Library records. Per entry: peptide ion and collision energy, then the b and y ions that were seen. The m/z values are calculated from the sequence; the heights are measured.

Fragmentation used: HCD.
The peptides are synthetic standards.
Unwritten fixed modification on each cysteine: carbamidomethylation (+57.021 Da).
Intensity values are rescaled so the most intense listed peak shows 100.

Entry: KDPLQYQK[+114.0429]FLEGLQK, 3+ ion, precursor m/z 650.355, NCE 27
147.11 17.0 = y1
244.13 36.0 = b2
275.17 14.0 = y2
291.67 3.0 = b5^2
341.18 2.0 = b3
344.21 2.0 = y6^2
373.20 2.0 = b6^2
388.26 4.0 = y3
417.74 3.0 = y7^2
437.23 3.0 = b7^2
445.28 43.0 = y4
454.27 18.0 = b4
538.81 26.0 = y8^2
558.30 20.0 = b8^2
574.32 56.0 = y5
582.32 49.0 = b5
602.84 10.0 = y9^2
631.83 11.0 = b9^2
684.37 30.0 = y10^2
687.40 70.0 = y6
745.39 24.0 = b6
748.40 9.0 = y11^2
752.89 7.0 = b11^2
781.40 5.0 = b12^2
804.94 7.0 = y12^2
834.47 94.0 = y7
837.95 7.0 = b13^2
853.47 100.0 = y13^2
873.45 29.0 = b7
901.98 8.0 = b14^2
910.98 26.0 = y14^2
1076.61 28.0 = y8
1115.58 5.0 = b8
1204.67 7.0 = y9
1262.65 2.0 = b9
1367.73 8.0 = y10
1495.79 2.0 = y11

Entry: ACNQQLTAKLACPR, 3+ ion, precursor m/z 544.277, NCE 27
232.08 21.0 = b2
272.17 2.0 = y2
346.12 1.0 = b3
372.71 2.0 = y6^2
408.23 3.0 = y7^2
432.20 4.0 = y3
458.76 8.0 = y8^2
474.18 1.0 = b4
503.24 8.0 = y4
515.30 4.0 = y9^2
579.33 9.0 = y10^2
602.24 1.0 = b5
616.32 9.0 = y5
643.36 13.0 = y11^2
700.38 100.0 = y12^2
715.32 1.0 = b6
744.42 4.0 = y6
780.39 7.0 = y13^2
815.46 3.0 = y7
916.50 4.0 = y8
1029.59 2.0 = y9
1157.65 1.0 = y10

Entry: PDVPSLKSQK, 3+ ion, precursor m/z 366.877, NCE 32
147.11 20.0 = y1
213.09 100.0 = b2
245.65 2.0 = y4^2
275.17 6.0 = y2
302.19 2.0 = y5^2
312.16 61.0 = b3
345.71 4.0 = y6^2
362.20 54.0 = y3
394.24 77.0 = y7^2
409.21 8.0 = b4
443.77 2.0 = y8^2
490.30 28.0 = y4
496.24 8.0 = b5
603.38 16.0 = y5
690.41 32.0 = y6
787.47 33.0 = y7

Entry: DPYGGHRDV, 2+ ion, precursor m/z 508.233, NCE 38
213.09 22.0 = b2
263.64 2.0 = y4^2
292.15 2.0 = y5^2
320.66 3.0 = y6^2
376.15 2.0 = b3
389.21 6.0 = y3
392.18 3.0 = b7^2
402.19 5.0 = y7^2
433.17 1.0 = b4
450.72 8.0 = y8^2
526.27 7.0 = y4
583.29 16.0 = y5
640.32 100.0 = y6
803.38 65.0 = y7
900.43 1.0 = y8

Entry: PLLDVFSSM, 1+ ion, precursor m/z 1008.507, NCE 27
211.14 31.0 = b2
324.23 21.0 = b3
439.26 100.0 = b4
538.32 69.0 = b5
685.39 42.0 = b6
772.42 21.0 = b7
859.46 9.0 = b8

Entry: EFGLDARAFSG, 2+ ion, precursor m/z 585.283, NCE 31
163.07 32.0 = y2
277.12 13.0 = b2
310.14 3.0 = y3
334.14 12.0 = b3
381.18 2.0 = y4
520.76 3.0 = y10^2
537.28 11.0 = y5
608.32 47.0 = y6
723.34 100.0 = y7
836.43 11.0 = y8
860.43 3.0 = b8
893.45 91.0 = y9
1007.49 5.0 = b9
1040.52 3.0 = y10

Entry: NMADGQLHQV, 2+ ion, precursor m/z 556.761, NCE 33
118.09 2.0 = y1
246.09 59.0 = b2
246.14 13.0 = y2
317.13 23.0 = b3
383.20 67.0 = y3
496.29 17.0 = y4
624.35 3.0 = y5
681.37 33.0 = y6
796.39 54.0 = y7
867.43 100.0 = y8
998.47 2.0 = y9

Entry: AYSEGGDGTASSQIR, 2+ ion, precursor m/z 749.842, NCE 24
175.12 15.0 = y1
235.11 46.0 = b2
288.20 14.0 = y2
322.14 23.0 = b3
416.26 11.0 = y3
451.18 11.0 = b4
503.29 29.0 = y4
508.20 7.0 = b5
524.75 12.0 = y11^2
565.23 5.0 = b6
589.28 20.0 = y12^2
590.33 50.0 = y5
632.79 88.0 = y13^2
661.36 56.0 = y6
680.25 15.0 = b7
714.32 15.0 = y14^2
737.27 4.0 = b8
762.41 20.0 = y7
819.43 59.0 = y8
838.32 8.0 = b9
909.36 5.0 = b10
934.46 28.0 = y9
991.48 41.0 = y10
996.39 4.0 = b11
1048.50 100.0 = y11
1177.54 25.0 = y12
1211.48 2.0 = b13
1264.58 44.0 = y13
1324.57 3.0 = b14

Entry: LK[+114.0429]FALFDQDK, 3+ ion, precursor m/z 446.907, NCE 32
147.11 13.0 = y1
262.14 23.0 = y2
326.65 9.0 = y5^2
356.23 10.0 = b2
390.20 25.0 = y3
503.30 12.0 = b3
505.23 83.0 = y4
574.33 50.0 = b4
652.29 100.0 = y5
687.42 19.0 = b5
765.38 20.0 = y6
836.41 6.0 = y7
983.48 5.0 = y8